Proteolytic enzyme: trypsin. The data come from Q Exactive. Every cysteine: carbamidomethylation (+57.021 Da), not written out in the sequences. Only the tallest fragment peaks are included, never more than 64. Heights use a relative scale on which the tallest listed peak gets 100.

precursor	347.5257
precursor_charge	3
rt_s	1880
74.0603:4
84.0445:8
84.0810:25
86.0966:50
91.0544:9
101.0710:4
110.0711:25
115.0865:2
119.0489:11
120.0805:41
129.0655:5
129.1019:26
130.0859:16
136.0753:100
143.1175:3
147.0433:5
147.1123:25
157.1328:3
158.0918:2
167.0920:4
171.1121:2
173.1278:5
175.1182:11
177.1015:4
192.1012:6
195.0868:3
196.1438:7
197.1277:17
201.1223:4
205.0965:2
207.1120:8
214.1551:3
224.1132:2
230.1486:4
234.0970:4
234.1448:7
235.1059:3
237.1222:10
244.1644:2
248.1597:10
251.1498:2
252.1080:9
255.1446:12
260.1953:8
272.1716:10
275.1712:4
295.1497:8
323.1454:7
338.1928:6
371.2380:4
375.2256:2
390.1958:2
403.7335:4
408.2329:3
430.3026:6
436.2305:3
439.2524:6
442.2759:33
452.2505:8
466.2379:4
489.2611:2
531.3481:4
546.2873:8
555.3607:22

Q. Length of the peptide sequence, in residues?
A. 10 residues in total.

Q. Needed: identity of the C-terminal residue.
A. That is arginine (R).

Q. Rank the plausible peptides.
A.
- YAGGHIAVPR (secure)

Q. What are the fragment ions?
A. 86.0966 imm. L/I | 101.0710 internal-AG-CO | 110.0711 imm. H | 129.0655 internal-AG | 136.0753 imm. Y | 143.1175 internal-AV-CO | 158.0918 y1-NH3 | 167.0920 internal-GH-CO | 171.1121 internal-AV | 175.1182 y1 | 195.0868 internal-GH | 197.1277 internal-VP | 207.1120 a2 | 235.1059 b2 | 251.1498 internal-HI | 252.1080 internal-GGH | 255.1446 y2-NH3 | 272.1716 y2 | 323.1454 internal-AGGH | 371.2380 y3 | 375.2256 y7 2+ | 403.7335 y8 2+ | 439.2524 y9 2+ | 442.2759 y4 | 555.3607 y5

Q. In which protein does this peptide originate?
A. ADAMTS13 (MEDL_63004, A0A8S3V114), residues 606 to 615; it is shared, with other genes numbering 2.

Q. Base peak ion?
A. Peak at m/z 136.0753, assigned imm. Y: the immonium ion of tyrosine.